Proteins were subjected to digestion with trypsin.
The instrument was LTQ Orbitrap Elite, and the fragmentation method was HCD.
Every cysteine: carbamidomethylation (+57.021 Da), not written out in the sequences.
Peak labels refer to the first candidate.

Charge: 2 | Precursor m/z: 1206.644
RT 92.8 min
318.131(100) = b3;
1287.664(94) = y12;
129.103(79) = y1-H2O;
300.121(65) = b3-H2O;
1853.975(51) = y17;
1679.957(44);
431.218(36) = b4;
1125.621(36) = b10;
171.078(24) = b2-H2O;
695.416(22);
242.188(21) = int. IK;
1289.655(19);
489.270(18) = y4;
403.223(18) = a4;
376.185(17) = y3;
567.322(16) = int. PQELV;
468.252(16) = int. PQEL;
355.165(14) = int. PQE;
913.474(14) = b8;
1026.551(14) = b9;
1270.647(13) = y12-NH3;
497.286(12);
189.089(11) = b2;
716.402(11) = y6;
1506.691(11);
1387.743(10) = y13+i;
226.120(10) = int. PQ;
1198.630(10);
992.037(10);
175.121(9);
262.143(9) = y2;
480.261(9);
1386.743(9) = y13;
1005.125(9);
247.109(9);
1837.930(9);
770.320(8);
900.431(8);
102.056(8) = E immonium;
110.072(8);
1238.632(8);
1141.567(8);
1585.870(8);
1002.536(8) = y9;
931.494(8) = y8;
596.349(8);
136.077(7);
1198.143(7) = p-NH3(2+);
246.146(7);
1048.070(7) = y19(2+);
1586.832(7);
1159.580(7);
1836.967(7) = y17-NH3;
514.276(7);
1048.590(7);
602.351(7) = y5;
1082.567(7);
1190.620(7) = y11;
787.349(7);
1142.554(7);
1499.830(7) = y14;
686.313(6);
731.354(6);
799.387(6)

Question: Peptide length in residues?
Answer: Length: 22 residues.

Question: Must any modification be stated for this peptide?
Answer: No, nothing to report.

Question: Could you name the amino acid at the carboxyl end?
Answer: K, that is, lysine.

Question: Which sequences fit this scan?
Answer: STEIKPQELVPSTASQNLLNDK
Match confidence: 99%
Not ruled out: none found

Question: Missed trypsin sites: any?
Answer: Zero missed sites.

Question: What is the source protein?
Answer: MICOS complex subunit MIC10 (CAALFM_C404970CA, A0A1D8PM81), residues 2 to 23.

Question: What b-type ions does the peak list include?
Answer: b2, b3, b4, b8, b9 and b10.